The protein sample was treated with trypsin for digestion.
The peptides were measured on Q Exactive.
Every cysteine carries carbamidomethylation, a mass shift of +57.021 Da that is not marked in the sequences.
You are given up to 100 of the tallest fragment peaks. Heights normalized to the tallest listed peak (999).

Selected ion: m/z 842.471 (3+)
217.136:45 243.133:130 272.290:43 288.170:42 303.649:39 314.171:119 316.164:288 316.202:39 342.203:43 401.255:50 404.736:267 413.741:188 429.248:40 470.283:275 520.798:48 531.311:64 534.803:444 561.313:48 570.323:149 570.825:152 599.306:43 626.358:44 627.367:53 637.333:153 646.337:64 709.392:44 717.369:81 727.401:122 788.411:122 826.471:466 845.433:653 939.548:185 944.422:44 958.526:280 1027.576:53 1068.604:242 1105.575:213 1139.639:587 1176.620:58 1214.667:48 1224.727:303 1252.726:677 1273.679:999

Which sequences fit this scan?
- RLGAEVTVLEALPAFLGAADEALAK 99%

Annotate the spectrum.
243.13	int LE
314.17	int LEA
316.16	int PAF
342.20	int VLE
404.74	b(8)-H2O++
413.74	b(8)++
429.25	int LPAF
470.28	b(9)++
531.31	y(5)+
534.80	b(10)++
561.31	b(11)-H2O++
570.32	b(11)++
570.83	b(11)++ M+1
626.36	b(6)+
637.33	y(13)++
646.34	y(6)+
709.39	b(7)-H2O+
717.37	y(7)+
727.40	b(7)+
788.41	y(8)+
826.47	b(8)+
845.43	y(9)+
939.55	b(9)+
958.53	y(10)+
1068.60	b(10)+
1105.58	y(11)+
1139.64	b(11)+
1176.62	y(12)+
1224.73	a(12)+
1252.73	b(12)+
1273.68	y(13)+

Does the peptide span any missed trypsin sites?
Missed cleavages: 1; C-terminal to R1.

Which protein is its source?
Dihydrolipoyl dehydrogenase (VL15_06140, A0A0J5XBA9, Burkholderia cepacia), residues 205 to 229 (not unique: other genes encoding it, 8).

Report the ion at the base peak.
Identity of m/z 1273.679: y(13)+ - the last 13 residues (PAFLGAADEALAK), charge 1+.

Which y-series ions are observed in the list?
y5, y6, y7, y8, y9, y10, y11, y12 and y13.